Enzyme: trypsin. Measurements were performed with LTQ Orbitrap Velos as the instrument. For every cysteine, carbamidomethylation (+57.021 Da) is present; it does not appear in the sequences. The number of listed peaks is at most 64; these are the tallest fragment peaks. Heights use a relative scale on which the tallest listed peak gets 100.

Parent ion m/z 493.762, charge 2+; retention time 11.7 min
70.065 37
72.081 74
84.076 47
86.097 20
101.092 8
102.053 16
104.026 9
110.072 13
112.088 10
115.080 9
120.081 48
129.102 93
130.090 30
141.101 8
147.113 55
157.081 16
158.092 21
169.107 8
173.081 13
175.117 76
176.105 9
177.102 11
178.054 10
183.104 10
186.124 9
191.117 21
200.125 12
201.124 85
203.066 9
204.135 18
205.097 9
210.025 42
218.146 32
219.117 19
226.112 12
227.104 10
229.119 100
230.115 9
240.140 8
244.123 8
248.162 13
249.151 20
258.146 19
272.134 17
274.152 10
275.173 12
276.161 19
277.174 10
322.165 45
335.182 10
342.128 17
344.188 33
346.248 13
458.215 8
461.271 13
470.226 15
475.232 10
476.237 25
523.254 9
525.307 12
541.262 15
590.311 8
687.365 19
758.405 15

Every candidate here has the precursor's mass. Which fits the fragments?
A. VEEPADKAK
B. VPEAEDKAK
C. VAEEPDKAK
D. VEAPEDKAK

Answer: D
The b and y ion matches total 6 for A, 5 for B, 6 for C and 9 for D.

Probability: 99%
Identified fragments: {"b2": 229.119, "y1-H2O": 129.102, "a2": 201.124, "Imm-V": 72.081, "y1": 147.113, "Imm-P": 70.065, "y6^2+": 344.188, "y2": 218.146, "y6": 687.365, "internal PED": 342.128, "y7": 758.405, "internal PEDKA": 541.262, "internal PEDK": 470.226, "y3": 346.248, "y4": 461.271, "y6-H2O^2+": 335.182, "y5": 590.311}